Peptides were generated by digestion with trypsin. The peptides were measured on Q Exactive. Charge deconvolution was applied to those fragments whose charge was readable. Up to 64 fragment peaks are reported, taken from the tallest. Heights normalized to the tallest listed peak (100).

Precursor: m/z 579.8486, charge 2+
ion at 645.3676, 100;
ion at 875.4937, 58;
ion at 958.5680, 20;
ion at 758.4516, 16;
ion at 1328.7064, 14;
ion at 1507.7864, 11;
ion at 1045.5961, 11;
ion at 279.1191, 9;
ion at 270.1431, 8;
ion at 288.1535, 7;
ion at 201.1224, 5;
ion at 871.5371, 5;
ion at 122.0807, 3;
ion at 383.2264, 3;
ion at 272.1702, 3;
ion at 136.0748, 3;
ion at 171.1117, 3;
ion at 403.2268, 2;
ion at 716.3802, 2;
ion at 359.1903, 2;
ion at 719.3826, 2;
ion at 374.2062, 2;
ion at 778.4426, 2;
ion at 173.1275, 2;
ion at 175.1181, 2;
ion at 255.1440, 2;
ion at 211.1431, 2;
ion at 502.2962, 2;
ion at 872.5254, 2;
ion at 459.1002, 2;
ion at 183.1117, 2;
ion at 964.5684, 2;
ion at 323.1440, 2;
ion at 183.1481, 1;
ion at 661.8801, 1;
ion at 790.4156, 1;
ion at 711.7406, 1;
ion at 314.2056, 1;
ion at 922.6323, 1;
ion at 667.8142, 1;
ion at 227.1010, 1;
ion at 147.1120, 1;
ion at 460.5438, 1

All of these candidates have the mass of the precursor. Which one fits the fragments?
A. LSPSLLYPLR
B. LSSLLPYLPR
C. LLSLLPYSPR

It is B, LSSLLPYLPR. Matched b and y ions stand at 4 for A, 9 for B and 4 for C.

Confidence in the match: 0.99
Ion assignments: 136.0748 -> imm(Y) | 173.1275 -> a(2) | 175.1181 -> y(1) | 183.1117 -> b(2)-H2O | 183.1481 -> internal LP-CO | 201.1224 -> b(2) | 211.1431 -> internal LP | 255.1440 -> y(2)-NH3 | 270.1431 -> b(3)-H2O | 272.1702 -> y(2) | 288.1535 -> b(3) | 314.2056 -> internal SLL | 374.2062 -> internal LPY | 383.2264 -> b(4)-H2O | 645.3676 -> y(5) | 758.4516 -> y(6) | 871.5371 -> y(7) | 958.5680 -> y(8) | 1045.5961 -> y(9)